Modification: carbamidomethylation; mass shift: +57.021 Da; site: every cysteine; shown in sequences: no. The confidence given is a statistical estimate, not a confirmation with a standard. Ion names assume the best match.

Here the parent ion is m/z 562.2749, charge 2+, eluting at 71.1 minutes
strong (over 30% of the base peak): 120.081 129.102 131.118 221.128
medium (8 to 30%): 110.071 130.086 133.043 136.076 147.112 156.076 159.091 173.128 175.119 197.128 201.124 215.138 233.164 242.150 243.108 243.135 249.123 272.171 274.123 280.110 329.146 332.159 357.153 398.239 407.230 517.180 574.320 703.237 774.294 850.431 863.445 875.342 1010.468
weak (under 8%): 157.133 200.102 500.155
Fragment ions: 120.081 -> Imm-F; 129.102 -> y1-H2O; 130.086 -> y1-NH3; 133.043 -> Imm-C(cam); 147.112 -> y1; 243.135 -> y4-H2O 2+; 274.123 -> b2; 329.146 -> internal-EAQ; 574.320 -> y5; 850.431 -> y7; 1010.468 -> y8
Best match: LCFEAQEVK
Probability: 0.99
Elemental formula: C49H78N12O16S | Calculated monoisotopic mass: 1122.5379 Da | Precursor mass error: -2.4 ppm | Bonds covered: 4 of 8 | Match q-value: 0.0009 | Protein: Histone-lysine N-methyltransferase NSD2 (Nsd2, Q8BVE8) | Residues: 98-106 | Species: Mus musculus

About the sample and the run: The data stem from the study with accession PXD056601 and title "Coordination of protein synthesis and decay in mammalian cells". The biological source of the sample is Mus musculus. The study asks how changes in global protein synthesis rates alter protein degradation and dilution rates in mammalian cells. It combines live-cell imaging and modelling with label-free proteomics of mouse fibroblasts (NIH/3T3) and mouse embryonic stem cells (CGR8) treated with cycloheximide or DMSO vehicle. enzyme=trypsin. Fragment spectra were generated by HCD and measured on Orbitrap Exploris 480.